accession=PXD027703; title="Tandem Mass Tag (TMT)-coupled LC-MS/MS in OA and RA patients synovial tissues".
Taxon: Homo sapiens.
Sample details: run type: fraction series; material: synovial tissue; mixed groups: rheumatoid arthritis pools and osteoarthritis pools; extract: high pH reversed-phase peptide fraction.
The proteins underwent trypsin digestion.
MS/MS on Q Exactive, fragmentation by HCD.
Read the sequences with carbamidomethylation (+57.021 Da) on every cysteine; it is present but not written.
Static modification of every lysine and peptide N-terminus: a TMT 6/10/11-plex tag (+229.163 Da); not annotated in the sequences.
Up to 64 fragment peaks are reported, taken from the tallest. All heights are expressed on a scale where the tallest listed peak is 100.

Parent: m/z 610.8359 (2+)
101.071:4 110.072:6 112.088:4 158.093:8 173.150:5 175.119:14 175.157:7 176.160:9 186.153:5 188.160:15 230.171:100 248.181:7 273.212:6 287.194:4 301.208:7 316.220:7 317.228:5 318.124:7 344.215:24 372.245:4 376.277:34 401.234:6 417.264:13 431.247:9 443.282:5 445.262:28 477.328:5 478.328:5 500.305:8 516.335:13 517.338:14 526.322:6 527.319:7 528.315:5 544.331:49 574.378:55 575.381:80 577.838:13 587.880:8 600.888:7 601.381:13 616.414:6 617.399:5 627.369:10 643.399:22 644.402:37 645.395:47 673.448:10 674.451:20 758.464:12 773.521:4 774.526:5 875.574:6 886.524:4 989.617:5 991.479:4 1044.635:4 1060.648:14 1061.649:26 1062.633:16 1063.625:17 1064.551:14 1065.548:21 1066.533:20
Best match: GGSLTLQCR (99%)
Modifications: only the fixed ones | Precursor mass error: +2.2 ppm | Cleavages seen: 7 of 8 | Protein match: Leukocyte immunoglobulin-like receptor subfamily B member 5 (LILRB5, O75023) | Location: 237-245 | Species: Homo sapiens
Assigned peaks:
whole tag	230.171
b4	544.331
b2	344.215
y1	175.119
a4	516.335
b6	758.464
b5-18	627.369
b3	431.247
y1-17	158.093
a2	316.220
y2-17	318.124
b4-18	526.322
Q immonium	101.071
b7	886.524
b1	287.194
R-17 immonium	112.088